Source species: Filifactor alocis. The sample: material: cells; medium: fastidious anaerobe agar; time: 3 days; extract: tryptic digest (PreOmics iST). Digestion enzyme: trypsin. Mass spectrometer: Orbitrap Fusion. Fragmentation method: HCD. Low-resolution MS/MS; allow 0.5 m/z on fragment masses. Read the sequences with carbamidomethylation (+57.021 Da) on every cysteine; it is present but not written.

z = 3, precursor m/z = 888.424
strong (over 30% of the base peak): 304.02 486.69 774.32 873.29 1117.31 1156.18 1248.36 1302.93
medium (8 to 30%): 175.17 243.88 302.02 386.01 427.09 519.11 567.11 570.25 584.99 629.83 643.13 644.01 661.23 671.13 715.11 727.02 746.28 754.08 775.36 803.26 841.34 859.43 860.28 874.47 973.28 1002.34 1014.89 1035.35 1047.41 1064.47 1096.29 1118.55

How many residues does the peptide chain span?
22 amino acid residues.

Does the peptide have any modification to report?
Yes, it bears oxidation on M4.

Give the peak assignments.
y1 +R (175.17), y2 +E (304.02), y6 (774.32), y7 +V (873.29), y8 +E (1002.34), y9 +D (1117.31), y10 +M (1248.36), y13++ +NEL (803.26), b4 (519.11), b6 +LN (746.28), b7 +I (859.43), b8++ +I (486.69), b7-H2O (841.34), y6 M+1 (775.36), y7 M+1 (874.47)

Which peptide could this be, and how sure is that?
LEEM[+15.9949]LNIISNELMDEVNDQLER (99%)

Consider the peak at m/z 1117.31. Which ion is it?
The peak at m/z 1117.31 is the ion y9, which here means the last 9 residues (DEVNDQLER), charge 1+.